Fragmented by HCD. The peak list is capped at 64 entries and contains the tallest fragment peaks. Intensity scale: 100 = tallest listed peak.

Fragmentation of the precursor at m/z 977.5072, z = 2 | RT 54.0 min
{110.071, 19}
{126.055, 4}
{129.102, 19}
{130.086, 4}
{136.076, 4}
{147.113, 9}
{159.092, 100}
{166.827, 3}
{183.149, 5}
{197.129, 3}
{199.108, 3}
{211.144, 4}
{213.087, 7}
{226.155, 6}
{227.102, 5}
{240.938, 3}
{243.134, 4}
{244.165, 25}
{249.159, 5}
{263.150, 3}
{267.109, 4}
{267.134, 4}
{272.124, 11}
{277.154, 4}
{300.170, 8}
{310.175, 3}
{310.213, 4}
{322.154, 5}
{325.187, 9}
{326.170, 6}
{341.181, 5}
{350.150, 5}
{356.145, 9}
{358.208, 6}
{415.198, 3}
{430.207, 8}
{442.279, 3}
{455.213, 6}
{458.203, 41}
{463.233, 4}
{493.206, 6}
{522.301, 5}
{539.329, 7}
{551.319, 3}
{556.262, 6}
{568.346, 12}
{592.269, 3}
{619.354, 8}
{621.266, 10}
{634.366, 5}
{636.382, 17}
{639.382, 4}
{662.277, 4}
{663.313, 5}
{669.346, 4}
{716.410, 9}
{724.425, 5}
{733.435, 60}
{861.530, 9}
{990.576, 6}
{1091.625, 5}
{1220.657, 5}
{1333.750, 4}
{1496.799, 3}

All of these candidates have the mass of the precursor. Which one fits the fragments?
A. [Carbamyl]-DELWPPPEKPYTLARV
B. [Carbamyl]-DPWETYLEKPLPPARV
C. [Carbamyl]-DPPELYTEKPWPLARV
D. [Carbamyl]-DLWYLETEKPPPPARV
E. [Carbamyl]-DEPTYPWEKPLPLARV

The answer is D.

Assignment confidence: 0.99
What each peak is: 442.279 y4; 539.329 y5; 636.382 y6; 733.435 y7; 861.530 y8; 990.576 y9; 1091.625 y10; 1220.657 y11; 1333.750 y12; 1496.799 y13; 272.124 b2; 458.203 b3; 621.266 b4; 522.301 y5-NH3; 619.354 y6-NH3; 716.410 y7-NH3; 430.207 a3; 226.155 int KP; 243.134 int LE; 249.159 int YL-CO; 277.154 int YL; 300.170 int LW; 322.154 int WY-CO; 350.150 int WY; 463.233 int LWY; 136.076 immonium Y; 159.092 immonium W